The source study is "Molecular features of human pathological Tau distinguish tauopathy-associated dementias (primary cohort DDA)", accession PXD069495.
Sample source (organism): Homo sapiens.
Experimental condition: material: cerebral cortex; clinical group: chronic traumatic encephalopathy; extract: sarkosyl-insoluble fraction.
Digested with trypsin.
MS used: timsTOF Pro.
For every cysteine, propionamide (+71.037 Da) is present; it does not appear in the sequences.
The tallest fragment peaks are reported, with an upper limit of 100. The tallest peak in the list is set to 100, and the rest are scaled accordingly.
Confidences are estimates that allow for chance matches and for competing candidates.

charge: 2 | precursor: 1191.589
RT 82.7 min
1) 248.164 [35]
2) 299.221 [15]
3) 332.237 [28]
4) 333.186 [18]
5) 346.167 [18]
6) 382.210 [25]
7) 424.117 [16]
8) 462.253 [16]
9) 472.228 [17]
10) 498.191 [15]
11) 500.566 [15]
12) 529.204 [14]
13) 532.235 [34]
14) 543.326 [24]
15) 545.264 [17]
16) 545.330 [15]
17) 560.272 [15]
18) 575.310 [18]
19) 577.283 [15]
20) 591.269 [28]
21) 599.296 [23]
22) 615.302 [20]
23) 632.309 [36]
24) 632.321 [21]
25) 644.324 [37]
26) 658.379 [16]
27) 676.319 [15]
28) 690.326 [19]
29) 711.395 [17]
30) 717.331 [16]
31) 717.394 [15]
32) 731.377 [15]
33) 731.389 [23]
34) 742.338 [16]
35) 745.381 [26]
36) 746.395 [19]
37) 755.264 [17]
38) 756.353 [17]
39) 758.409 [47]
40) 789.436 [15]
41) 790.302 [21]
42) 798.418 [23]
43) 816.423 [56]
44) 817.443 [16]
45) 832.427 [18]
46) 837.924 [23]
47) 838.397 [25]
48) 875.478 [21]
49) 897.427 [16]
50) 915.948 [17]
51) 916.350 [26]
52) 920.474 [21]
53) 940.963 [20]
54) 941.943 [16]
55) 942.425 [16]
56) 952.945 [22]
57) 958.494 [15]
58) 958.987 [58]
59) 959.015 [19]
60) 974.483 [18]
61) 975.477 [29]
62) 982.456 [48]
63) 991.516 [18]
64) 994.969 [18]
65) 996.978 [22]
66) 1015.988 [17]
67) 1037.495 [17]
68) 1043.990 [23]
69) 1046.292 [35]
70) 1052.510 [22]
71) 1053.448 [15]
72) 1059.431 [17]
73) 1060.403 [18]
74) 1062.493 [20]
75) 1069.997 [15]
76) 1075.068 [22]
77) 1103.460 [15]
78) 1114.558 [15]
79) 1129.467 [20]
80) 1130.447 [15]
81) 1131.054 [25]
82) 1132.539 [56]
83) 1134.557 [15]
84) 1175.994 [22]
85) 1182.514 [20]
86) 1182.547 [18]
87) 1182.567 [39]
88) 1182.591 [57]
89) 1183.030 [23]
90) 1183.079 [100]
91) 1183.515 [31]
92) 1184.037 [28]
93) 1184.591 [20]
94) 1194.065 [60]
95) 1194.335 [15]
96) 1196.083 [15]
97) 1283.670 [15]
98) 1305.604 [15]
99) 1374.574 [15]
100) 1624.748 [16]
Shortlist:
#1 GPINYSLAGTYICEATNPIGTR (98%)
PTMs: only the fixed ones
Calculated mass: 2381.1685 Da
Bonds covered: 12 of 21
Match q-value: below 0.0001
Protein match: Nectin-1 (NECTIN1, Q15223)
Order not shown by the fragments: G1-P2, I3-N4, G9-T10, Y11-I12, E14-A15, T16-N17, P18-I19, G20-R22
Fragment annotation: 333.186 is y3 | 543.326 is y5 | 758.409 is y7 | 958.494 is y9 | 1132.539 is y10 | 1114.558 is y20++ | 382.210 is b4 | 545.264 is b5 | 632.309 is b6 | 745.381 is b7 | 816.423 is b8 | 974.483 is b10 | 1624.748 is b15 | 798.418 is b8-H2O | 717.394 is a7 | 1182.591 is precursor-H2O++ | 1183.079 is precursor-NH3++